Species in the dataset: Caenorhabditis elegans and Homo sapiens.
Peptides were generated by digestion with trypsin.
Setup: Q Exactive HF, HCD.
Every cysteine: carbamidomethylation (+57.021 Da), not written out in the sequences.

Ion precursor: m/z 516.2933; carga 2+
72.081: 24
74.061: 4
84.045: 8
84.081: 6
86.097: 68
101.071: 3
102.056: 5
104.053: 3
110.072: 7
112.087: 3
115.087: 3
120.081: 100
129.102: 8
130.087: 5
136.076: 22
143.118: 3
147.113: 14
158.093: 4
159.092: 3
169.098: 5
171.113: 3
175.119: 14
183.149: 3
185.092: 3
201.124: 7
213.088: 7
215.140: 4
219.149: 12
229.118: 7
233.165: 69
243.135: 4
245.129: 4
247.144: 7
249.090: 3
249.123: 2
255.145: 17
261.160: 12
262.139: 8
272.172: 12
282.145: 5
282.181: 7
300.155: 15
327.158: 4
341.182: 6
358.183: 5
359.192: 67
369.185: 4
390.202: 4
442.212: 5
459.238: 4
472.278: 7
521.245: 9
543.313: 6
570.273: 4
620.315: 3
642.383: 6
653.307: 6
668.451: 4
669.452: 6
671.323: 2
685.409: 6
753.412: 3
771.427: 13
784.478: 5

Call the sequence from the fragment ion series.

Given a precursor m/z of 516.2933 and a charge of 2+, the neutral mass equals 1030.572 Da.

y ions, from the C-terminus, starting at water plus a proton (19.018):
y1 147.113: +128.095 = K
y2 262.139: +115.026 = D
y3 359.192: +97.053 = P
y4 472.278: +113.086 = L/I
y5 543.313: +71.035 = A
y6 642.383: +99.070 = V
y7 771.427: +129.044 = E
Beyond the last y ion, up to the whole peptide (MH+): 260.15 = possibly F + L/I

b ions: N-terminus first, starting mass one proton (1.007):
b2 261.160: +260.153 = possibly F + L/I
b3 390.202: +129.042 = E

Sequence with mass gaps: [260.153 Da]EVALPDK. Any L could be I.

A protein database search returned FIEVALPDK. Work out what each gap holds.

260.153 = FI (calculated 260.152)
The peptide's calculated mass is 1030.570 Da.

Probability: 99%
Peak assignments:
V immonium 72.081
E-H2O immonium 84.045
K-NH3 immonium 84.081
L/I immonium 86.097
E immonium 102.056
F immonium 120.081
y1-H2O 129.102
y1-NH3 130.087
int(VA-CO) 143.118
y1 147.113
int(VA) 171.113
int(PD-CO) 185.092
int(EV-CO) 201.124
int(PD) 213.088
int(IE-CO) 215.140
int(EV) 229.118
a2 233.165
int(IE) 243.135
b2 261.160
y2 262.139
int(EVA-H2O) 282.145
int(ALP) 282.181
int(EVA) 300.155
y3-H2O 341.182
y3 359.192
b3 390.202
y4 472.278
y5 543.313
y6 642.383
y7-H2O 753.412
y7 771.427